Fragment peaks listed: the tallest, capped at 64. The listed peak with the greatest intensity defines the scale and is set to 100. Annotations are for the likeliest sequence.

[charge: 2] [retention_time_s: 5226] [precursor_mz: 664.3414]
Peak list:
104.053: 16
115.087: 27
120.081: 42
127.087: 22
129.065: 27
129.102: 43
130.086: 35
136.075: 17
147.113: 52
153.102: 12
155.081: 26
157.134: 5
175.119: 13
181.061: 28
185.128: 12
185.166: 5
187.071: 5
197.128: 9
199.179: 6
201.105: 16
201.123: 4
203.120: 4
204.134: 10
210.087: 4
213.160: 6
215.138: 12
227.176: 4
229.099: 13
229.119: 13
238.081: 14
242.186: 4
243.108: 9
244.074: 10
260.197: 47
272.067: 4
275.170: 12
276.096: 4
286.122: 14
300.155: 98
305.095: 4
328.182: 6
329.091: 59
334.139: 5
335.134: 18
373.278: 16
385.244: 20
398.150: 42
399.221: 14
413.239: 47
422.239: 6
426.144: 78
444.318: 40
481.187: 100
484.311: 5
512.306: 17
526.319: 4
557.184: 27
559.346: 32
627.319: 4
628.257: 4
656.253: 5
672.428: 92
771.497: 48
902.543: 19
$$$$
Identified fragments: 147.113 is y1, 260.197 is y2, 373.278 is y3, 444.318 is y4, 559.346 is y5, 672.428 is y6, 771.497 is y7, 902.543 is y8, 272.067 is b2, 329.091 is b3, 426.144 is b4, 557.184 is b5, 656.253 is b6, 129.102 is y1-18, 130.086 is y1-17, 242.186 is y2-18, 244.074 is a2, 398.150 is a4, 628.257 is a6, 127.087 is internal-GP-28, 155.081 is internal-GP, 157.134 is internal-AL-28, 185.128 is internal-AL, 185.166 is internal-VL-28, 187.071 is internal-DA, 199.179 is internal-LI-28, 201.105 is internal-PM-28, 201.123 is internal-LD-28, 213.160 is internal-VL, 227.176 is internal-LI, 229.099 is internal-PM, 229.119 is internal-LD, 286.122 is internal-GPM, 300.155 is internal-LDA, 399.221 is internal-VLDA, 413.239 is internal-LDAL, 627.319 is internal-PMVLDA, 104.053 is Imm-M
Proposed sequence: [Gln->pyro-Glu]-QC[Carbamidomethyl]GPMVLDALIK
Assignment confidence: high, 99%
Molecular formula: C58H98N14O17S2
Theoretical neutral mass: 1326.6676 Da
Bonds covered: 10 of 11
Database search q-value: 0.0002

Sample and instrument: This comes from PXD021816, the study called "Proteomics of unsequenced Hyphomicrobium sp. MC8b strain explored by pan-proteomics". The sample is from Hyphomicrobium sp. MC8b. Sample details: strain: MC8b; material: cells; medium: mineral minimal medium; time: exponential phase; genome: PRJEB40967. The protease used was trypsin. MS instrument: Q Exactive HF.